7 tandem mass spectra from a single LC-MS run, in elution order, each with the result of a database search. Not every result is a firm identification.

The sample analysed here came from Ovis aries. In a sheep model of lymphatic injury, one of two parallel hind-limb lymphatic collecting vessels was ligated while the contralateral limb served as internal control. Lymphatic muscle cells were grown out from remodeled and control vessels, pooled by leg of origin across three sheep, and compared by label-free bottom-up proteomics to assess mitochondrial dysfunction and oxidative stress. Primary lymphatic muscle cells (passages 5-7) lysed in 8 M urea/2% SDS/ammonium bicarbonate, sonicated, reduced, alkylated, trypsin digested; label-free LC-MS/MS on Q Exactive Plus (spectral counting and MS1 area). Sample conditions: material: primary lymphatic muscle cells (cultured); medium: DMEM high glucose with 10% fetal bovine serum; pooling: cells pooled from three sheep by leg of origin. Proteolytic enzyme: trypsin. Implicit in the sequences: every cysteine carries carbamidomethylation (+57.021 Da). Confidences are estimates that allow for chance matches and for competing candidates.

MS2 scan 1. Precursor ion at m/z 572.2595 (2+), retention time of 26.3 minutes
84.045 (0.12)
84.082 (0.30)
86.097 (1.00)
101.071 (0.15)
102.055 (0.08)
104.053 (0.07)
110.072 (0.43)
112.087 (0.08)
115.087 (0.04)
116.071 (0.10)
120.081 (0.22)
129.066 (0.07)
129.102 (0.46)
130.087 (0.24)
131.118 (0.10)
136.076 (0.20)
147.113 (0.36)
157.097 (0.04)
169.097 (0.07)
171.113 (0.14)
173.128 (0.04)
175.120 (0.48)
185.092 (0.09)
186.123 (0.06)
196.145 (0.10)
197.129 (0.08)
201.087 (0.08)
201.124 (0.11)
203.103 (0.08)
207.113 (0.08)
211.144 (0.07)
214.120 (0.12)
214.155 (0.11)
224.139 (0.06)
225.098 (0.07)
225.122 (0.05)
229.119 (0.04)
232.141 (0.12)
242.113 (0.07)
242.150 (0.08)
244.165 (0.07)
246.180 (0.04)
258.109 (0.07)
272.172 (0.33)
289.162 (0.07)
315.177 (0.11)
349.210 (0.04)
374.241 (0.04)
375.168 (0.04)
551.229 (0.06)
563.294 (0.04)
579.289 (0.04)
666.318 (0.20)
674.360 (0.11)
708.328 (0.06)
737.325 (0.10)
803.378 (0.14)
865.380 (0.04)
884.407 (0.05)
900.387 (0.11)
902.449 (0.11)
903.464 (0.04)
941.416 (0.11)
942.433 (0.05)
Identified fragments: imm. E-H2O = 84.045, imm. E = 102.055, imm. R-NH3 = 112.087, imm. F = 120.081, y(1) = 175.120, b(2)-H2O = 185.092, b(2) = 203.103, b(3)-H2O = 242.113, y(4) = 551.229, y(6) = 737.325, y(7) = 884.407, y(8) = 941.416
Matches:
1. TTGFSVESCR	99%
Modified residues: only the fixed ones

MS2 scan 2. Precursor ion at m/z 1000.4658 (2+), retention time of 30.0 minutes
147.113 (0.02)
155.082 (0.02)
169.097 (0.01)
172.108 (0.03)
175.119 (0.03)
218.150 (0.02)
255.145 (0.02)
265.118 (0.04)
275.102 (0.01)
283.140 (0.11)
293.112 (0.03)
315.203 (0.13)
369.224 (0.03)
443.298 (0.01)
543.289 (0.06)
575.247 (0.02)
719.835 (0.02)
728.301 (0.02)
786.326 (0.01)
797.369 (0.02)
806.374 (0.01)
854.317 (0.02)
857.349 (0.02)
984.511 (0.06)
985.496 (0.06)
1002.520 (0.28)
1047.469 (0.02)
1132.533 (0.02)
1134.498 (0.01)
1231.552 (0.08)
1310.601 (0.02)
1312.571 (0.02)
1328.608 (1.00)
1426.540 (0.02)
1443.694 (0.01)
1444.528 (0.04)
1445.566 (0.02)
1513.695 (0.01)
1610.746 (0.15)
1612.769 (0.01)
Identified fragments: y(1) = 147.113, y(2) = 218.150, y(3) = 315.203, y(4) = 443.298, b(6) = 728.301, b(7) = 857.349, b(12)-H2O = 1426.540
Matches:
1. EAENFHEEEDVDIKPAK	90%
Modified residues: none

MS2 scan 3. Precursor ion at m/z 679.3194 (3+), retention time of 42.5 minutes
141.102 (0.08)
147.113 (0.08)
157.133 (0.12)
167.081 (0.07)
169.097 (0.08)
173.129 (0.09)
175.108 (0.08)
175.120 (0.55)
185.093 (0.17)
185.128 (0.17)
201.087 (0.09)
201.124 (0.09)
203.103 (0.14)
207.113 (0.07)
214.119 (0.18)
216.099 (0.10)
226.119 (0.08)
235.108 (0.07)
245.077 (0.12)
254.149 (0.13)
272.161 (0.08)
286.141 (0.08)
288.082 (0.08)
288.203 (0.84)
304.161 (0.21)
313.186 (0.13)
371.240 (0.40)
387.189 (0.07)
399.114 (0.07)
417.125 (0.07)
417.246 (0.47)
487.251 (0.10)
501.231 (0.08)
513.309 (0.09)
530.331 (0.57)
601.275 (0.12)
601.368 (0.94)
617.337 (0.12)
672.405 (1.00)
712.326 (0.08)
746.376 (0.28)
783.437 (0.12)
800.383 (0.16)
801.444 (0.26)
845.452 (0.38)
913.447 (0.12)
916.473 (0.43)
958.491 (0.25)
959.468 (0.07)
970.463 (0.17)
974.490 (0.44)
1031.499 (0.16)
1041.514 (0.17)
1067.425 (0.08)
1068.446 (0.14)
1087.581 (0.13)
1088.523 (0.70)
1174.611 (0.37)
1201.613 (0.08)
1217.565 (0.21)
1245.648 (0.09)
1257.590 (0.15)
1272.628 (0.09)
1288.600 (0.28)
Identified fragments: int(AL-CO) = 157.133, a(2) = 175.108, y(1) = 175.120, b(2)-H2O = 185.093, int(AL) = 185.128, int(AE) = 201.087, b(2) = 203.103, int(TN) = 216.099, int(DE) = 245.077, b(3)-H2O = 286.141, int(GDD) = 288.082, y(2) = 304.161, b(4)-H2O = 387.189, int(EGDD) = 417.125, y(3) = 417.246, b(5)-H2O = 501.231, y(4)-NH3 = 513.309, y(4) = 530.331, y(5) = 601.368, y(6) = 672.405, y(7)-H2O = 783.437, y(7) = 801.444, y(8) = 916.473, y(9) = 1031.499, y(10) = 1088.523, y(11) = 1217.565, y(12) = 1288.600
Matches:
1. TTTTNTQAEGDDEAALLER	99%
Modified residues: none

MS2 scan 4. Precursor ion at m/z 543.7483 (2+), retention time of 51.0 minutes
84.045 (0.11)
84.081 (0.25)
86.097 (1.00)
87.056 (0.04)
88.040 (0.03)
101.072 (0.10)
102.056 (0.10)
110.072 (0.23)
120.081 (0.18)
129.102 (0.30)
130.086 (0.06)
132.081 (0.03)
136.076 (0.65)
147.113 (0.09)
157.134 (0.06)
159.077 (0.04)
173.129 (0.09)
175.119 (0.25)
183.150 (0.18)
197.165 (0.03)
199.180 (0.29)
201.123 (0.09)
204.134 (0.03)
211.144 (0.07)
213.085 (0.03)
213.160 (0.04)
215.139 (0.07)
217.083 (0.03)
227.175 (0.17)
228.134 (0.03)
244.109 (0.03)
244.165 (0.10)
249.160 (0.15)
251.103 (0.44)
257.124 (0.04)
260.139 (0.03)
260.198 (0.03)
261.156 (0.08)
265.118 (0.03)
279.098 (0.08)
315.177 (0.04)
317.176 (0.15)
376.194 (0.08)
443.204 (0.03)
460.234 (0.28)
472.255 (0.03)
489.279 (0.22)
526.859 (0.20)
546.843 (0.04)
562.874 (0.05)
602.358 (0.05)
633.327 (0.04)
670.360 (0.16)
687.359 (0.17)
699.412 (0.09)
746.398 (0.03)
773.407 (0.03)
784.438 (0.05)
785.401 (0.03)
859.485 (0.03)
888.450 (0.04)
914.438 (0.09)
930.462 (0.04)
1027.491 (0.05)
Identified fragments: none
Matches: unknown

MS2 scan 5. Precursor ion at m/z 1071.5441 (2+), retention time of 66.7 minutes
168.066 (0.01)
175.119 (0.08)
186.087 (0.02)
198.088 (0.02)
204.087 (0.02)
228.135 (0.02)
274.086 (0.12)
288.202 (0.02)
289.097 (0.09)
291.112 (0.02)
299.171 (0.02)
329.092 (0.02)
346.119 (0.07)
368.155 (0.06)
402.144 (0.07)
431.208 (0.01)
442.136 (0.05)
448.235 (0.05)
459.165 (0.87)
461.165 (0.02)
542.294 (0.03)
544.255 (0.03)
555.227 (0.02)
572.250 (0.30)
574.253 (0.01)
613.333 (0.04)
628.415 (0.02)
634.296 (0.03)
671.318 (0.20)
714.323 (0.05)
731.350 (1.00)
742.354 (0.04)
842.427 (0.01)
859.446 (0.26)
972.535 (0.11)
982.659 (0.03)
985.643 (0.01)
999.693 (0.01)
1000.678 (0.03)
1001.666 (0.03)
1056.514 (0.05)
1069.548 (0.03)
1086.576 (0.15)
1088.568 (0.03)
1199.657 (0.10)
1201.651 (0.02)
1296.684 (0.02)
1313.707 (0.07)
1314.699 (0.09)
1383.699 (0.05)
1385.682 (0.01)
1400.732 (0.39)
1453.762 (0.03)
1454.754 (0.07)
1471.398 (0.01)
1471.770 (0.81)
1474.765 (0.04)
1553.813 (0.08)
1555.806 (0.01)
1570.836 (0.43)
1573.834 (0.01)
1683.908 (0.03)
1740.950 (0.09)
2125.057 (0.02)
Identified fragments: y(1) = 175.119, int(QG) = 186.087, int(NL) = 228.135, b(2) = 274.086, y(2) = 288.202, int(CQ) = 289.097, int(QGL) = 299.171, int(CQG) = 346.119, b(3) = 402.144, y(3)-NH3 = 431.208, b(4)-NH3 = 442.136, y(3) = 448.235, b(4) = 459.165, a(5) = 544.255, b(5)-NH3 = 555.227, b(5) = 572.250, y(5) = 634.296, b(6) = 671.318, y(6)-NH3 = 714.323, y(6) = 731.350, b(7) = 742.354, y(7)-NH3 = 842.427, y(7) = 859.446, y(8) = 972.535, b(10) = 1056.514, y(9)-NH3 = 1069.548, y(9) = 1086.576, y(10) = 1199.657, y(11)-NH3 = 1296.684, y(11) = 1313.707, y(11) isotope = 1314.699, y(12)-NH3 = 1383.699, y(12) = 1400.732, y(13)-H2O = 1453.762, y(13)-NH3 = 1454.754, y(13) = 1471.770, y(14)-NH3 = 1553.813, y(14) = 1570.836, y(15) = 1683.908, y(16) = 1740.950
Matches:
1. [+42.0106]-ACQGLVASNLNLKPGECLR	99%
Modified residues: acetylation on the N-terminus

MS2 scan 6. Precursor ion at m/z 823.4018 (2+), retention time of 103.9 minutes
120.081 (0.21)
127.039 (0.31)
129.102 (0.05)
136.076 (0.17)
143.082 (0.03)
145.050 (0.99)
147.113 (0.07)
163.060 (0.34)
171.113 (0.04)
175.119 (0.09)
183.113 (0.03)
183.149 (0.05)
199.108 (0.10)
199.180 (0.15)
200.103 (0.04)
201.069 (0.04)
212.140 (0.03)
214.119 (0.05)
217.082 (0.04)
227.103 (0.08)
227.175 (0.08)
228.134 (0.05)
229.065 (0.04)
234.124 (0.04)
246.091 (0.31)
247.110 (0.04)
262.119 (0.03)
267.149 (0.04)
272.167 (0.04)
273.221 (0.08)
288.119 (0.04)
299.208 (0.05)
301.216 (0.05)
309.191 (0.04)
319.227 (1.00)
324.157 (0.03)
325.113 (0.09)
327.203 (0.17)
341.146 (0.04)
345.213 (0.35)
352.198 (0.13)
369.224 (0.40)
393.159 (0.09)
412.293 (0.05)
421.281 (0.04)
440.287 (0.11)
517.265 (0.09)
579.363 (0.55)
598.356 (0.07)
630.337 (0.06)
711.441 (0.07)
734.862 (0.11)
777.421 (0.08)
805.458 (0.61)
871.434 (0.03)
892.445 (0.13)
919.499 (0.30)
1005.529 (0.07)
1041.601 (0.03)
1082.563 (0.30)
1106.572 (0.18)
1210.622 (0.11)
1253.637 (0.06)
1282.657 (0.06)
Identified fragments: imm. F = 120.081, y(1)-H2O = 129.102, y(1) = 147.113, b(2)-NH3 = 229.065, b(2) = 246.091, y(3)-H2O = 327.203, y(3) = 345.213, b(3) = 393.159, y(5) = 517.265, y(6) = 630.337, y(7) = 777.421, y(8) = 892.445, y(9) = 1005.529, y(10) = 1106.572, y(11) = 1253.637
Matches:
1. MNFFTLDFLGDPTK	99%
Modified residues: none

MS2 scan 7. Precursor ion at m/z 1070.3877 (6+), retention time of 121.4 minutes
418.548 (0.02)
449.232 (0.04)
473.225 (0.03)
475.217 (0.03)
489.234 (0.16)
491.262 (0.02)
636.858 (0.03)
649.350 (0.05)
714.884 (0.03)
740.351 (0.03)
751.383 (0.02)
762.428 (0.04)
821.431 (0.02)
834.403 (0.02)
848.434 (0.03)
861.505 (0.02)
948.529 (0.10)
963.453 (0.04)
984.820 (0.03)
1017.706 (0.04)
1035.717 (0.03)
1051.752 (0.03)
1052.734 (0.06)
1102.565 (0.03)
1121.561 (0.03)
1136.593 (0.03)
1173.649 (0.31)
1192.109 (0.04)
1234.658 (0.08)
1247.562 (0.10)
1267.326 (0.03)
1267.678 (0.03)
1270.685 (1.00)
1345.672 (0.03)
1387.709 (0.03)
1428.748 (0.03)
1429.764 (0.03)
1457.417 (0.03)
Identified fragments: none
Matches: unknown